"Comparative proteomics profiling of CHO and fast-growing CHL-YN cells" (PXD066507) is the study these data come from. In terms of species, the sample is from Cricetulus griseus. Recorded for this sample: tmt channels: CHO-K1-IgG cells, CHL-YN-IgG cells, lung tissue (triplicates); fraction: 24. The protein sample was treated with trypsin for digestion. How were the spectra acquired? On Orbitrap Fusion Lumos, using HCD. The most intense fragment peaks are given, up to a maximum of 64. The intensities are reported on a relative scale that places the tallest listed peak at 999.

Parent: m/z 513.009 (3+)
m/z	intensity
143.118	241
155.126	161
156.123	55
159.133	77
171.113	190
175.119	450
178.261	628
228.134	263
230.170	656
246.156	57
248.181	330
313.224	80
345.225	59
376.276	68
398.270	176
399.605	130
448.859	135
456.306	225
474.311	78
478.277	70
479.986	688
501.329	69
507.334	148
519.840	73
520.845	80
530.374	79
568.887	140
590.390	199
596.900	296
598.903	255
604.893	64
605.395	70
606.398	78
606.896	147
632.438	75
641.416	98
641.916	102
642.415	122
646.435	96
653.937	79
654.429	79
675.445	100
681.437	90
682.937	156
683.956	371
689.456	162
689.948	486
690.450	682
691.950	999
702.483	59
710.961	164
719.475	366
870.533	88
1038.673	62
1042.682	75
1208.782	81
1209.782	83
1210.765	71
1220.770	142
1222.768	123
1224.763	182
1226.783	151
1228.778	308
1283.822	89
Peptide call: VAGIHK[+229.1629]K[+229.1629]VAR - 0.99
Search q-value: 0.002
Residues whose order the peaks leave open: none
Fragment annotation: a2 (143.118) | b2 (171.113) | y1 (175.119) | b3 (228.134) | intact tag (230.170) | y2 (246.156) | y3 (345.225) | y8^3+ (456.306) | b5 (478.277) | y9^3+ (479.986) | p-17^3+ (507.334) | y5^2+ (530.374) | y6-17^2+ (590.390) | b7^2+ (596.900) | y6^2+ (598.903) | b8^2+ (646.435) | y8-17^2+ (675.445) | y8^2+ (683.956) | y4 (702.483) | y9-17^2+ (710.961) | y9^2+ (719.475)